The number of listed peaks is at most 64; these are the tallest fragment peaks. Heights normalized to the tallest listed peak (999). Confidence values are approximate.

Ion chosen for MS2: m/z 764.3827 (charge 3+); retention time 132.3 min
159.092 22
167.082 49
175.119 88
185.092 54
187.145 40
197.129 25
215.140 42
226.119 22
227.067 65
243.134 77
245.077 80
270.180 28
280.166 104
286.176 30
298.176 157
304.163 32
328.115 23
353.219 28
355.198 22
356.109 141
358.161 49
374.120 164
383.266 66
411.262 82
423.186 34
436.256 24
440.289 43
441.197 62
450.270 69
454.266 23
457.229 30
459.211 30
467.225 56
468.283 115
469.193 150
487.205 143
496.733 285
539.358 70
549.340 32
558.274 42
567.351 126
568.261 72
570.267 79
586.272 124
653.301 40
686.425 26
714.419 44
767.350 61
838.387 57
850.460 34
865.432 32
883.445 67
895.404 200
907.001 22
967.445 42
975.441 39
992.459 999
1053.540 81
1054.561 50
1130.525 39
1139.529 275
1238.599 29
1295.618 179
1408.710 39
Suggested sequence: EDELVPSLIGVFPGANWYER
Match confidence: 99%
Other candidates: none
Formula: C106H155N25O32
Bond coverage: 16 of 19
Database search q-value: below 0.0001
Protein: NADH-quinone oxidoreductase chain 5 (nqo5, P29917)
Residues: 99-118
Species: Paracoccus denitrificans
Neutral mass: 2290.126 Da
Order taken from the database: E1-D2, P6-L8
Fragment annotation:
159.09  W immonium
167.08  internal-PS-H2O
175.12  y1
185.09  internal-PS
197.13  internal-VP
215.14  internal-EL-CO
226.12  internal-PGA
227.07  b2-H2O
243.13  internal-EL
245.08  b2
270.18  internal-IGV
280.17  internal-PSL-H2O
298.18  internal-PSL
304.16  y2
356.11  b3-H2O
358.16  internal-DEL
374.12  b3
383.27  internal-LIGV
411.26  internal-PSLI
457.23  internal-DELV
459.21  a4
467.23  y3
468.28  internal-PSLIG
469.19  b4-H2O
487.21  b4
496.73  y8++
558.27  a5
567.35  internal-PSLIGV
568.26  b5-H2O
570.27  y9++
586.27  b5
653.30  y4
767.35  y5
838.39  y6
865.43  b8-H2O
883.45  b8
895.40  y7
975.44  y8-NH3
992.46  y8
1053.54  b10
1139.53  y9
1238.60  y10
1295.62  y11
1408.71  y12

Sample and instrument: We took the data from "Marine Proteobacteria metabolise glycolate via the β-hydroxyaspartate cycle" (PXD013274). The sample material stems from Paracoccus denitrificans PD1222. Conditions of this sample: strain: PD1222; material: cells; time: mid-exponential phase; extract: SDS lysate, tryptic peptides (SP3). The protease here was trypsin. Instrument for these spectra: Q Exactive.